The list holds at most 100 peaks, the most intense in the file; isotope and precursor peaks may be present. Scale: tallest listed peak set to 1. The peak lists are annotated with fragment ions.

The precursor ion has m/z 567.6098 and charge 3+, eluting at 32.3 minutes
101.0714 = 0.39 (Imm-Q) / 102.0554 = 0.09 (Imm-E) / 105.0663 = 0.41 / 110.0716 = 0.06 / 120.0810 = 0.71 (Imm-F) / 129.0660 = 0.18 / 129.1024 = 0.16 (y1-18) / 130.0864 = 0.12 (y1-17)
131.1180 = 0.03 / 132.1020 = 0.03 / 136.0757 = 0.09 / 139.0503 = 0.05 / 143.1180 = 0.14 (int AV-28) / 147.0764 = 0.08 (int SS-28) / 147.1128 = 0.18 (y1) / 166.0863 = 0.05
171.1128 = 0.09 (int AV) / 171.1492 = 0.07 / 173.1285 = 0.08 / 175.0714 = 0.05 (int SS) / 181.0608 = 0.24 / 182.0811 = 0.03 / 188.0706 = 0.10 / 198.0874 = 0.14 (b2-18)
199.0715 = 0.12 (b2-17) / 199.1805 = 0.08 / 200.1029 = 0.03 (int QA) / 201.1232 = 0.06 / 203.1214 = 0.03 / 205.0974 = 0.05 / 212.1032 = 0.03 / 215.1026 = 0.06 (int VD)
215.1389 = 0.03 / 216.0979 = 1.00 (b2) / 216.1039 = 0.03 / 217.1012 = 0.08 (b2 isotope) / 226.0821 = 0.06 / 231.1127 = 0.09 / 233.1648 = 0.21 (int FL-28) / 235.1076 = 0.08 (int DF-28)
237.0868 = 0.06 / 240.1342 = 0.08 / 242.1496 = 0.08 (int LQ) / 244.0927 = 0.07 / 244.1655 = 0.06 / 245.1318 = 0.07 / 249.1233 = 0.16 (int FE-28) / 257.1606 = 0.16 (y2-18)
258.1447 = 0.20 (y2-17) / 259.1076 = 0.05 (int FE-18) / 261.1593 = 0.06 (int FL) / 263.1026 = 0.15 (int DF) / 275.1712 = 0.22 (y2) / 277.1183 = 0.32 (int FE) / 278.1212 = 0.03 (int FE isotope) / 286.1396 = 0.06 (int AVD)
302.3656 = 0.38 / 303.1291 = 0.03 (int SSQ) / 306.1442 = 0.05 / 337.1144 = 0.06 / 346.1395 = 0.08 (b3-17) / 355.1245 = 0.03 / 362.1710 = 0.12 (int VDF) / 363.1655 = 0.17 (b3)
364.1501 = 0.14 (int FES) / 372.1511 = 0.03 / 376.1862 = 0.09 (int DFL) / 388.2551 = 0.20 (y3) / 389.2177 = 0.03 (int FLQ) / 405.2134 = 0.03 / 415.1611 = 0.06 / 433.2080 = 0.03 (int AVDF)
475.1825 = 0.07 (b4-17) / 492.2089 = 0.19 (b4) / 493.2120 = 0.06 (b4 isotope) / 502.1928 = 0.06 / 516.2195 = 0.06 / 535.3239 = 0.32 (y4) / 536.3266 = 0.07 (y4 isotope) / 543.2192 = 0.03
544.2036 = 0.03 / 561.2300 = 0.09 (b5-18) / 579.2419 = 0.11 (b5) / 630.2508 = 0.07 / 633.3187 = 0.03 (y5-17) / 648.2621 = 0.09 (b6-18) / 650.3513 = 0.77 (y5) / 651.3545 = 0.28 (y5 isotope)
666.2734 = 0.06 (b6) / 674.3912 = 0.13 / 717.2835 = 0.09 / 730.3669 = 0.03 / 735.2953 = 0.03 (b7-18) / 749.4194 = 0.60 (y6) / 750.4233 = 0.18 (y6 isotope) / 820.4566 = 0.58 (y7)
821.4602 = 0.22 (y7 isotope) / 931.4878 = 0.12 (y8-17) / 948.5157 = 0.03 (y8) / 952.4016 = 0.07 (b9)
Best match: SQFESSSQAVDFLQK
Conf.: 0.99
Share of listed intensity explained: 75% | Bonds covered: 13 of 14 | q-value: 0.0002 | Measured neutral mass: 1699.808 Da | Termini: one end was not made by the enzyme

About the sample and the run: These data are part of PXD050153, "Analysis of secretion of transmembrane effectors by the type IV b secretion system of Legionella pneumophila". The sample was sourced from Legionella pneumophila. Digestion: trypsin. Instrument = Q Exactive; fragmentation = HCD.